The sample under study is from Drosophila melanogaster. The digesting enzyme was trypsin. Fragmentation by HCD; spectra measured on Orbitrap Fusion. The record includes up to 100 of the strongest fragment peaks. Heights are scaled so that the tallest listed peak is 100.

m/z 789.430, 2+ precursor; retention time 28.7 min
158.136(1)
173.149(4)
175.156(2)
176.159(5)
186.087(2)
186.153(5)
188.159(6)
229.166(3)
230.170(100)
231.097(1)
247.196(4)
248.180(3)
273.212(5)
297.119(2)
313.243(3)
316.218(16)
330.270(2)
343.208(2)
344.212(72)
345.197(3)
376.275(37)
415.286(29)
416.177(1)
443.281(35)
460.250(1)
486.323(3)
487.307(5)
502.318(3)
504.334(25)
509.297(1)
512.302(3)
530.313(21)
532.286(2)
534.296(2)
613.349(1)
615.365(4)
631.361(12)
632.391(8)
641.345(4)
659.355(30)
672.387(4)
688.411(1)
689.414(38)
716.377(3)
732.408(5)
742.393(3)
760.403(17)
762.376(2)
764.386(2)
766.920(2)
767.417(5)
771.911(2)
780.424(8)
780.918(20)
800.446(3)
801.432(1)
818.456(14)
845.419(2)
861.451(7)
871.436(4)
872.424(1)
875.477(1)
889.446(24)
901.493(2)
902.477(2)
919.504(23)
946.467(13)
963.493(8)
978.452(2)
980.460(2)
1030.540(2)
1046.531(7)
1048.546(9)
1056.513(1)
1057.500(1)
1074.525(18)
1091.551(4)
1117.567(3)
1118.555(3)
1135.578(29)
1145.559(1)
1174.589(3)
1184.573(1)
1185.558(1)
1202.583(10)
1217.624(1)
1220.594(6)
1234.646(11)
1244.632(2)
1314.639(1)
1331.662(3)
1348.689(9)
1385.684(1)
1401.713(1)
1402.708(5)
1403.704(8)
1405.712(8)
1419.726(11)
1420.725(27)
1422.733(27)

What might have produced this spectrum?
- (+229.16)-NVSETEGQQK(+229.16) 99%

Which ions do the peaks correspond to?
186.09 int. GQ | 230.17 whole tag | 231.10 int. ET | 316.22 a1 | 344.21 b1 | 376.28 y1 | 415.29 a2 | 416.18 int. TEGQ | 443.28 b2 | 460.25 y6(2+) | 486.32 y2-H2O | 487.31 y2-NH3 | 502.32 a3 | 504.33 y2 | 512.30 b3-H2O | 530.31 b3 | 615.37 y3-NH3 | 631.36 a4 | 632.39 y3 | 641.35 b4-H2O | 659.36 b4 | 672.39 y4-NH3 | 689.41 y4 | 732.41 a5 | 742.39 b5-H2O | 760.40 b5 | 780.42 precursor-H2O(2+) | 780.92 precursor-NH3(2+) | 800.45 y5-H2O | 801.43 y5-NH3 | 818.46 y5 | 861.45 a6 | 871.44 b6-H2O | 872.42 b6-NH3 | 889.45 b6 | 901.49 y6-H2O | 902.48 y6-NH3 | 919.50 y6 | 946.47 b7 | 1030.54 y7-H2O | 1046.53 a8 | 1048.55 y7 | 1056.51 b8-H2O | 1057.50 b8-NH3 | 1074.53 b8 | 1117.57 y8-H2O | 1118.56 y8-NH3 | 1135.58 y8 | 1174.59 a9 | 1184.57 b9-H2O | 1185.56 b9-NH3 | 1202.58 b9 | 1217.62 y9-NH3 | 1234.65 y9

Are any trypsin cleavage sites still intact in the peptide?
None present.

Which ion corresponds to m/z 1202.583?
Identity of m/z 1202.583: b9 - the first 9 residues (NVSETEGQQ), charge 1+.

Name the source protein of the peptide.
Oligopeptide transporter 1 (CG32780, X2JCG8), residues 116 to 125; the same sequence is also encoded elsewhere (other genes: 2).

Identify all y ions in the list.
y1, y2, y3, y4, y5, y6, y7, y8 and y9.